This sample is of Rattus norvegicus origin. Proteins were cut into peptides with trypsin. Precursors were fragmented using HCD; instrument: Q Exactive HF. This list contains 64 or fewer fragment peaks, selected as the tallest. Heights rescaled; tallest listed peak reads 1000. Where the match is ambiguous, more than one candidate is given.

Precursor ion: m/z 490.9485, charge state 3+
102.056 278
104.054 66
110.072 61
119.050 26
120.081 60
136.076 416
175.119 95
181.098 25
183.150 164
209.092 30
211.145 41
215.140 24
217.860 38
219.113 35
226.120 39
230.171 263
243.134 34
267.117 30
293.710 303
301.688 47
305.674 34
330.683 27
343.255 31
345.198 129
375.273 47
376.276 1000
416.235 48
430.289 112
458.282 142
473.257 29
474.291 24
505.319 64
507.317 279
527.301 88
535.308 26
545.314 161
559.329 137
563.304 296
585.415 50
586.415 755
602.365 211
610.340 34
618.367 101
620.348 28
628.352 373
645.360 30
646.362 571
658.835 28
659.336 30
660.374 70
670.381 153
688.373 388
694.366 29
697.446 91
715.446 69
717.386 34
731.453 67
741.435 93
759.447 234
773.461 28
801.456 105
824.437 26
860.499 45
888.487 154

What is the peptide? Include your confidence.
- [TMT6plex]-SLEEIYMK[TMT6plex] 99%

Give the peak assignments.
376.276 y1, 507.317 y2, 670.381 y3, 430.289 b2, 559.329 b3, 688.373 b4, 801.456 b5, 660.374 a4, 773.461 a5, 102.056 imm. E, 104.054 imm. M, 136.076 imm. Y, 230.171 intact tag

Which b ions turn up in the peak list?
b2, b3, b4 and b5.

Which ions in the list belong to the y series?
y1, y2 and y3.

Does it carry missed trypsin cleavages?
Zero missed sites.

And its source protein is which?
Protein IMPACT (Impact, Q5GFD9), residues 88 to 95.